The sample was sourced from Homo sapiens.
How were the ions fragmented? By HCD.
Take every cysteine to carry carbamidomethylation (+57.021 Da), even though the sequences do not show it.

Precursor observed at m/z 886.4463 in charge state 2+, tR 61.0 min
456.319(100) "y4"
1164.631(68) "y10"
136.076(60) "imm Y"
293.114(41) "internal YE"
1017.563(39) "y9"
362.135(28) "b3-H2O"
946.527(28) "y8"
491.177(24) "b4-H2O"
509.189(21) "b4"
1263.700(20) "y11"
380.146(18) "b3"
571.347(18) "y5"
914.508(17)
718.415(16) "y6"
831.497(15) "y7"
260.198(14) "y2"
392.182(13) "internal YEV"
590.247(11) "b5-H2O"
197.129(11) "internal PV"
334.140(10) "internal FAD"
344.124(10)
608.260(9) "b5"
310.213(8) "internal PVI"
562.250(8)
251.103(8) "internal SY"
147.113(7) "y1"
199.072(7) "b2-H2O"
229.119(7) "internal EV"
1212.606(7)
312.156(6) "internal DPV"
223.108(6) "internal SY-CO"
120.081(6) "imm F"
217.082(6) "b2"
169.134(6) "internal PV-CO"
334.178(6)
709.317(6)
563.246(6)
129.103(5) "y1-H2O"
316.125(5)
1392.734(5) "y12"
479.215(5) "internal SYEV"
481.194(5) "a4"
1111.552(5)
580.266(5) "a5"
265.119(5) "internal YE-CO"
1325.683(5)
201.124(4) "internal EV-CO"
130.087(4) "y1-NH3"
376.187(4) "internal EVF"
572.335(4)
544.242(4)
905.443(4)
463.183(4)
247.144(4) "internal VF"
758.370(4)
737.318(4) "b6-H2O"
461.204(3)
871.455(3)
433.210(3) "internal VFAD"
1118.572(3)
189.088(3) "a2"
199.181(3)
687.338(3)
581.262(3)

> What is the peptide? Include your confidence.
ESYEVFADLFDPVIK, near certain, 99%

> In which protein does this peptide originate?
Creatine kinase S-type, mitochondrial (CKMT2, P17540), residues 114 to 128.